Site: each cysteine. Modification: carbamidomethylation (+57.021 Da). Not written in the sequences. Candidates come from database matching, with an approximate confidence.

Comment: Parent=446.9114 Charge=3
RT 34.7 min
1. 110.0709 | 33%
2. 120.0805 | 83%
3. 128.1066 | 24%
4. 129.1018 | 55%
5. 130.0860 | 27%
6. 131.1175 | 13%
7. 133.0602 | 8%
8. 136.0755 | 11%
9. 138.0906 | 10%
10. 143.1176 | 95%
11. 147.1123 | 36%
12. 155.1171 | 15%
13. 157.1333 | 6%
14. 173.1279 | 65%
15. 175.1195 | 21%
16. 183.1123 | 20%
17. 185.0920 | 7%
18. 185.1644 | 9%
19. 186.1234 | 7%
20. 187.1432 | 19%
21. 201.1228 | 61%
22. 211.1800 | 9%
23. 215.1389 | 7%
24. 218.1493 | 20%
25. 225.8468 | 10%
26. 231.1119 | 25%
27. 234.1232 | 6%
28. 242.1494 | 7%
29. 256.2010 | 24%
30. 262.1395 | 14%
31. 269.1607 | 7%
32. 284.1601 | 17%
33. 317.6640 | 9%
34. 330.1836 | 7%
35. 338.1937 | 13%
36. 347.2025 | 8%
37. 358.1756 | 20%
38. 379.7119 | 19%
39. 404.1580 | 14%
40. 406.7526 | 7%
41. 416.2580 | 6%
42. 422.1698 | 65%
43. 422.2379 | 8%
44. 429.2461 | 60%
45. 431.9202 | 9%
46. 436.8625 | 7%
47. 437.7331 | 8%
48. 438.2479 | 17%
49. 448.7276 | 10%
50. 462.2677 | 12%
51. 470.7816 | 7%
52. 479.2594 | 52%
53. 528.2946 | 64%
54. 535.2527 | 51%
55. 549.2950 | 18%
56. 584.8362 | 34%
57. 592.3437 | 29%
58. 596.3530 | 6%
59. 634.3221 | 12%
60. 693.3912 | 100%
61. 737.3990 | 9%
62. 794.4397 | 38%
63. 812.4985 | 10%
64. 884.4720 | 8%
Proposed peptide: LQNVFSHQLPR, less likely, 25%
Peak identities: 175.1195 is y1; 737.3990 is y6; 884.4720 is y7; 549.2950 is y9²⁺; 242.1494 is b2; 110.0709 is H immonium; 120.0805 is F immonium

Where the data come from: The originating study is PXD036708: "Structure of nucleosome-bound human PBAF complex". The sample comes from Homo sapiens. The sample: strain: Expi293F; material: purified recombinant PBAF complex bound to acetylated nucleosome; treatment: DSS cross-linking with ADP-BeF3. The proteins had been digested by trypsin. MS/MS on Q Exactive, fragmentation by HCD.